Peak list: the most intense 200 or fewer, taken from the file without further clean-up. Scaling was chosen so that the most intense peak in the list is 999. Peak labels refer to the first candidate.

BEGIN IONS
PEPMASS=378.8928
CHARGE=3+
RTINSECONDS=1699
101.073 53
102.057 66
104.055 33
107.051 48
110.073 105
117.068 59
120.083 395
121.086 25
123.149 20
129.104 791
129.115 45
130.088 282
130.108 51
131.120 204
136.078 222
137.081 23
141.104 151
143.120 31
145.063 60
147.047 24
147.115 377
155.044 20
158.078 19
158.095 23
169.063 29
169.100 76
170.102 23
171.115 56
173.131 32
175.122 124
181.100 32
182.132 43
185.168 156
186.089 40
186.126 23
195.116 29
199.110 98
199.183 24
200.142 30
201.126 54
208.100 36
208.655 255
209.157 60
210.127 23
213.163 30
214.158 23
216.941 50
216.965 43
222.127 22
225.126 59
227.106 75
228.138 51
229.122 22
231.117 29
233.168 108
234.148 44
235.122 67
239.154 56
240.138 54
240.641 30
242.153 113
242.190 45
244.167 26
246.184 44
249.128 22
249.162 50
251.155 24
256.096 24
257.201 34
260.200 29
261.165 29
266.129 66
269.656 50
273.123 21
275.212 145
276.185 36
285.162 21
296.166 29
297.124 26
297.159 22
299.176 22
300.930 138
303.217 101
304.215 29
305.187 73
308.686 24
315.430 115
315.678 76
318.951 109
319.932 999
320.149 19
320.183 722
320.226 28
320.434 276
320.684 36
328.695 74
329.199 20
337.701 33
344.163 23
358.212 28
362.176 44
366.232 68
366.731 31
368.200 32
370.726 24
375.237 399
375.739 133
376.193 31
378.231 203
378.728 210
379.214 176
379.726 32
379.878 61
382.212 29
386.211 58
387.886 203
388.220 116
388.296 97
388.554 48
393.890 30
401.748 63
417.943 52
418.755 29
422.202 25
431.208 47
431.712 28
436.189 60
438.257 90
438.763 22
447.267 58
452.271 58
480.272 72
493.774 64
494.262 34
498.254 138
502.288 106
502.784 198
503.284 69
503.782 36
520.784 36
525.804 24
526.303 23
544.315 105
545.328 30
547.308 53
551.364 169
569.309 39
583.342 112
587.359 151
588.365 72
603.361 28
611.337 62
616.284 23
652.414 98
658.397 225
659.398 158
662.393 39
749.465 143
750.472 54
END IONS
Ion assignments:
101.073 imm(Q)
129.104 y1-H2O
130.088 y1-NH3
130.108 y1-H2O M+1
136.078 imm(Y)
137.081 imm(Y) M+1
147.115 y1
214.158 a2
225.126 b2-NH3
242.153 b2
257.201 y2-H2O
273.123 int(QGS)
275.212 y2
276.185 y4 2+
299.176 b3
344.163 int(PTY-H2O)
358.212 a4
362.176 int(PTY)
366.232 y6-H2O 2+
366.731 y6-H2O 2+ M+1
368.200 b4-H2O
375.237 y6 2+
375.739 y6 2+ M+1
386.211 b4
388.296 y3
418.755 y7 2+
438.257 y8-H2O 2+
438.763 y8-H2O 2+ M+1
447.267 y8 2+
502.288 y9-H2O 2+
502.784 y9-NH3 2+
503.284 y9-NH3 2+ M+1
503.782 y9-NH3 2+ M+2
551.364 y4
603.361 int(PTYIK)
652.414 y5
749.465 y6
750.472 y6 M+1
Suggested sequence: LQGSPTYIKK, more likely than not; else LQGSPTYLKK, less likely
Observed mass: 1133.657 Da

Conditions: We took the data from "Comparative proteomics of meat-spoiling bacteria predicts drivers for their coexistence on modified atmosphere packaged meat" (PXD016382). Sample conditions: material: bacterial cells; medium: meat simulation medium; time: exponential growth phase. Digestion: trypsin. Measured on Q Exactive HF-X (HCD).